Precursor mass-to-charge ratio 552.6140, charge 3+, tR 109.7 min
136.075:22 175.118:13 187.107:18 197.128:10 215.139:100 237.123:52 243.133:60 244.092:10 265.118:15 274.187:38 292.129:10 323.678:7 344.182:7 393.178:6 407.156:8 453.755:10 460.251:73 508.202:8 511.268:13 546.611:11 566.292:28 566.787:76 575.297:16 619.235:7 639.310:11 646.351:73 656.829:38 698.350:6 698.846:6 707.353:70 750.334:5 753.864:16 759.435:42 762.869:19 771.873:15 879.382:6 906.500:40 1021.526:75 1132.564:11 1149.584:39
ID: LETYQDFLK(cm)GEVR
Probability: 0.75
Identified fragments: [(175.118, "y1"), (274.187, "y2"), (460.251, "y4"), (646.351, "y5"), (323.678, "y5^2"), (759.435, "y6"), (906.500, "y7"), (453.755, "y7^2"), (1021.526, "y8"), (511.268, "y8^2"), (1149.584, "y9"), (575.297, "y9^2"), (656.829, "y10^2"), (707.353, "y11^2"), (771.873, "y12^2"), (243.133, "b2"), (344.182, "b3"), (750.334, "b6"), (1132.564, "y9-17"), (566.292, "y9-18^2"), (566.787, "y9-17^2"), (698.350, "y11-18^2"), (698.846, "y11-17^2"), (762.869, "y12-18^2"), (879.382, "b7-18"), (215.139, "a2"), (546.611, "p-18^3"), (237.123, "TY-28 internal"), (244.092, "QD internal"), (265.118, "TY internal"), (292.129, "YQ internal"), (393.178, "TYQ internal"), (407.156, "YQD internal"), (508.202, "TYQD internal"), (136.075, "immonium Y")]

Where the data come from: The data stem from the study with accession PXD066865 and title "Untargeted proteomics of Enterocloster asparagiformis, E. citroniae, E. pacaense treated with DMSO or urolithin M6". The digesting enzyme was trypsin. MS instrument: Orbitrap Fusion.